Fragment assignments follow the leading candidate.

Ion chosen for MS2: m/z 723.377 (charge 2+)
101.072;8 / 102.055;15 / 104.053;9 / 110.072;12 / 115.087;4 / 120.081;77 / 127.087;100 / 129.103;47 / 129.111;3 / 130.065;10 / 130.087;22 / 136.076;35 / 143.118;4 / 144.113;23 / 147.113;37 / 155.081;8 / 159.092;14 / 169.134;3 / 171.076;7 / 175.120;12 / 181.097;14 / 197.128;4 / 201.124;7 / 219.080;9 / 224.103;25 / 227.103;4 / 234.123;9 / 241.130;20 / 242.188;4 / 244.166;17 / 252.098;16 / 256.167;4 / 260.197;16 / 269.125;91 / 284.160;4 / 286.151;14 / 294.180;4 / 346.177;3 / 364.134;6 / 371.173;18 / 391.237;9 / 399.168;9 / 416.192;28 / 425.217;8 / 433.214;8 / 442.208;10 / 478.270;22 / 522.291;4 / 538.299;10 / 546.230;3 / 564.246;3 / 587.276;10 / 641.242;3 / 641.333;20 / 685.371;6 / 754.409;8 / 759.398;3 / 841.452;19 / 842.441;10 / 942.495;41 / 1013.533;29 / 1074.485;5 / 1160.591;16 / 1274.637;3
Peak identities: 104.053 (immonium M), 120.081 (immonium F), 129.103 (y_1-H2O), 130.087 (y_1-NH3), 136.076 (immonium Y), 144.113 (a_1), 147.113 (y_1), 201.124 (int SL), 219.080 (int SM), 242.188 (y_2-H2O), 260.197 (y_2), 269.125 (b_2-NH3), 286.151 (b_2), 391.237 (y_3), 416.192 (b_3-NH3), 433.214 (b_3), 478.270 (y_4), 641.333 (y_5), 754.409 (y_6), 841.452 (y_7), 942.495 (y_8), 1013.533 (y_9), 1160.591 (y_10), 1274.637 (y_11)
Best hit: (+43.01)-KNFATSLYSMIK, 98%
Formula: C65H104N16O19S
Monoisotopic mass: 1444.7384 Da
Share of listed intensity explained: 58%
Bonds covered: 11 of 11
Order not fixed by the main ion series: none

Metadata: The sample under study is from Homo sapiens. Conditions of this sample: material: lung tissue; clinical group: lung squamous cell carcinoma tumor; method: label-free LC-MS/MS, Q Exactive, basic reversed-phase fractionation; fraction: bRPLC fraction 02. Proteolysis was carried out with trypsin. Peptides were fragmented with HCD.